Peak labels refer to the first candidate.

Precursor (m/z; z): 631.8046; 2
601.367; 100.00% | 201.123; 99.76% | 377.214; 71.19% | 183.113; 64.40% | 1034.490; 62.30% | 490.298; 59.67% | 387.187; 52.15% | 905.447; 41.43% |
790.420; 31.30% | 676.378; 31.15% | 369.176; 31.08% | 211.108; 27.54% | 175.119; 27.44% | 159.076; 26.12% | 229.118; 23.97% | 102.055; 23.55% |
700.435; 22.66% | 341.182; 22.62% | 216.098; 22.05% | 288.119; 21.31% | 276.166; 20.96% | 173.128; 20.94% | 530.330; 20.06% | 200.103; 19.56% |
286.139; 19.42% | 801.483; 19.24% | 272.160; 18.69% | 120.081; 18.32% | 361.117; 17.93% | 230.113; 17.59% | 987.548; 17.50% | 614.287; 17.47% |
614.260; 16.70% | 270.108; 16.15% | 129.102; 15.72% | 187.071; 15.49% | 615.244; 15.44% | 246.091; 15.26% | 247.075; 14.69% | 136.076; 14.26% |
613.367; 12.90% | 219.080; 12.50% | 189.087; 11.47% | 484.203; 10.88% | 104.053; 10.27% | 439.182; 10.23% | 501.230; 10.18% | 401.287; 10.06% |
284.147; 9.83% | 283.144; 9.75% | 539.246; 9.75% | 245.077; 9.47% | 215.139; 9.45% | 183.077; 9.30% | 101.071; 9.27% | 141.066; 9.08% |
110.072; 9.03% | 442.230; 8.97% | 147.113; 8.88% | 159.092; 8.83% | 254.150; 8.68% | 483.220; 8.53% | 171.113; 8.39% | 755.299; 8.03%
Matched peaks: 201.123 -> a2 | 377.214 -> y3 | 1034.490 -> y8 | 490.298 -> y4 | 905.447 -> y7 | 790.420 -> y6 | 676.378 -> y5 | 211.108 -> b2-18 | 175.119 -> y1 | 229.118 -> b2 | 102.055 -> a1 | 276.166 -> y2 | 159.092 -> imm W | 755.299 -> b6-18
Proposed sequence: EVEDNWLTTR
Confidence: secure, 99%
Lower-ranked matches: none
Molecular formula: C54H83N15O20 | Explained intensity: 37% | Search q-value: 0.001 | Measured neutral mass: 1261.595 Da | Residues the ladder does not order: E1-V2

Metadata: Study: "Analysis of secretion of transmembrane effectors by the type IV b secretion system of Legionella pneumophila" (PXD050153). In terms of species, the sample is from Legionella pneumophila. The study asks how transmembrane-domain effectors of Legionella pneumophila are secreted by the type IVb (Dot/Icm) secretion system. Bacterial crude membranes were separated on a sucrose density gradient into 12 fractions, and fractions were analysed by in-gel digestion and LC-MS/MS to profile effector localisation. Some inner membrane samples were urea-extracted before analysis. The proteins underwent trypsin digestion. Fragmentation: HCD; instrument: Q Exactive.